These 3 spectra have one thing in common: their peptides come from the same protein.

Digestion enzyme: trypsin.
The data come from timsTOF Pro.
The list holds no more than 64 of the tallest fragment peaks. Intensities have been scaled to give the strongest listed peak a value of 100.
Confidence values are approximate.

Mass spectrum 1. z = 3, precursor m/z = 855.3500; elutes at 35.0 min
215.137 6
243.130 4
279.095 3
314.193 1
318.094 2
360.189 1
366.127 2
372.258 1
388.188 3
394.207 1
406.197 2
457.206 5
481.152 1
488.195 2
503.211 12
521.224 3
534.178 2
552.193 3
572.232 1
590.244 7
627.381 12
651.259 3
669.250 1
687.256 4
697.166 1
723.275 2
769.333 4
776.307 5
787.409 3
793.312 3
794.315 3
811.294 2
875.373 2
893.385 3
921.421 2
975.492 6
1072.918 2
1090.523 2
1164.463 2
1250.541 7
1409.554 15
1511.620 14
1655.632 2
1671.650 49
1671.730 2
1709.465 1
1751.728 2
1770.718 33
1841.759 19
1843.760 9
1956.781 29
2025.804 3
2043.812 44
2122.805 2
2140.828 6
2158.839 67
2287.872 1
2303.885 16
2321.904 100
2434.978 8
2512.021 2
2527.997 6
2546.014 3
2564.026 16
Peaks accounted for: y3 +KPK at 372.258, y6 +PSA at 627.381, y6^2+ at 314.193, y7 +C[Carbamidomethyl] at 787.409, y7^2+ at 394.207, y9 +ST at 975.492, y10 +D at 1090.523, y11 +C[Carbamidomethyl] at 1250.541, y13 +TC[Carbamidomethyl] at 1511.620, y14 +C[Carbamidomethyl] at 1671.650, y15 +V at 1770.718, y16 +A at 1841.759, y17 +D at 1956.781, y18 +S at 2043.812, y19 +D at 2158.839, y20 +Y at 2321.904, y21 +L at 2434.978, b2 +EL at 243.130, b3 +Y at 406.197, b4 +D at 521.224, b6 +SD at 723.275, b7 +A at 794.315, b8 +V at 893.385, y18-18 at 2025.804, y19-18 at 2140.828, b3-18 at 388.188, b4-18 at 503.211, b5-18 at 590.244, b7-18 at 776.307, b8-18 at 875.373, a2 at 215.137, precursor at 2564.026, internal-YD at 279.095, internal-DSD at 318.094, internal-YDS at 366.127, internal-YDSD at 481.152
Potential peptides:
1. ELYDSDAVC[Carbamidomethyl]TC[Carbamidomethyl]C[Carbamidomethyl]DSTC[Carbamidomethyl]PSAKPK	99%

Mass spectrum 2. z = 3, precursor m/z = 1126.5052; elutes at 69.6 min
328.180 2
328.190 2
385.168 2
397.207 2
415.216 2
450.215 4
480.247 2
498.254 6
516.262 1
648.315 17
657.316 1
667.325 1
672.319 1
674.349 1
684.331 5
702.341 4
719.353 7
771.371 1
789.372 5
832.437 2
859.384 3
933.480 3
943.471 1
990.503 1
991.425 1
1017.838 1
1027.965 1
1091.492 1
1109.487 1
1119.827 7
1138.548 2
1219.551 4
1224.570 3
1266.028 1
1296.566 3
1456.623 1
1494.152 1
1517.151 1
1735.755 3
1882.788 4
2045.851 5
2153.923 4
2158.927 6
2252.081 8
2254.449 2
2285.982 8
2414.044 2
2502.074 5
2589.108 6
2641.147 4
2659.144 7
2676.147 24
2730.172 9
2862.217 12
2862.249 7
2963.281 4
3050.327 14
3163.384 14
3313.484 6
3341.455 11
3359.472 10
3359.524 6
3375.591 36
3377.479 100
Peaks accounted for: y4 at 450.215, y6 +PT at 648.315, y7 +A at 719.353, y8 +L at 832.437, y9 +T at 933.480, y10 +G at 990.503, y12 +SM[Oxidation] at 1224.570, y16 at 1735.755, y17 +M[Oxidation] at 1882.788, y18 +Y at 2045.851, y19 +L at 2158.927, y22 +SQQ at 2502.074, y23 +S at 2589.108, y24 +S at 2676.147, y25 +W at 2862.217, y26 +T at 2963.281, y27 +S at 3050.327, y28 +I at 3163.384, b3 +DVI at 328.180, b4 +S at 415.216, b5 +T at 516.262, b6 +W at 702.341, b7 +S at 789.372, b10 +SSQ at 1091.492, b11 +Q at 1219.551, b18 at 2153.923, b23 at 2659.144, b24 +A at 2730.172, y27-17^2+ at 1517.151, b4-18 at 397.207, b5-18 at 498.254, b6-18 at 684.331, b7-18 at 771.371, a6 at 674.349, precursor at 3377.479
Potential peptides:
1. DVISTWSSSQQLYM[Oxidation]HC[Carbamidomethyl]DVSM[Oxidation]GTLAPTESSK	99%

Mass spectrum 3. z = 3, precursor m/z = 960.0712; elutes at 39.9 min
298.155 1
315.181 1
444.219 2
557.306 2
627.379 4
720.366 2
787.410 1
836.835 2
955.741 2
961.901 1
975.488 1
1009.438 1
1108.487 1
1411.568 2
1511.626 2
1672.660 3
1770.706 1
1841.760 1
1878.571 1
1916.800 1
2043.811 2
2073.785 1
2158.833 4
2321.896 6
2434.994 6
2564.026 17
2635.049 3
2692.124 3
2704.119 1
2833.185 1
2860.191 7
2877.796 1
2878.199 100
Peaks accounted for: y6 at 627.379, y7 +C[Carbamidomethyl] at 787.410, y9 +ST at 975.488, y13 at 1511.626, y15 +VC[Carbamidomethyl] at 1770.706, y16 +A at 1841.760, y18 +SD at 2043.811, y19 +D at 2158.833, y20 +Y at 2321.896, y21 +L at 2434.994, y22 +E at 2564.026, y23 +K at 2692.124, b2 +WK at 315.181, b3 +E at 444.219, b4 +L at 557.306, b5 +Y at 720.366, b9 at 1108.487, b22 at 2635.049, b2-17 at 298.155, b17-18 at 2073.785, precursor at 2878.199
Potential peptides:
1. WKELYDSDAVC[Carbamidomethyl]TC[Carbamidomethyl]C[Carbamidomethyl]DSTC[Carbamidomethyl]PSAKPK	99%

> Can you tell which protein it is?
Zona pellucida glycoprotein 3c (zp3c, A0A8C9XZZ0, Sander lucioperca).

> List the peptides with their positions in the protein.
DVISTWSSSQQLYMHCDVSMGTLAPTESSK (328-357), WKELYDSDAVCTCCDSTCPSAKPK (368-391), ELYDSDAVCTCCDSTCPSAKPK (370-391).

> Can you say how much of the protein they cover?
Sequence coverage is 13% (54 of 410 residues).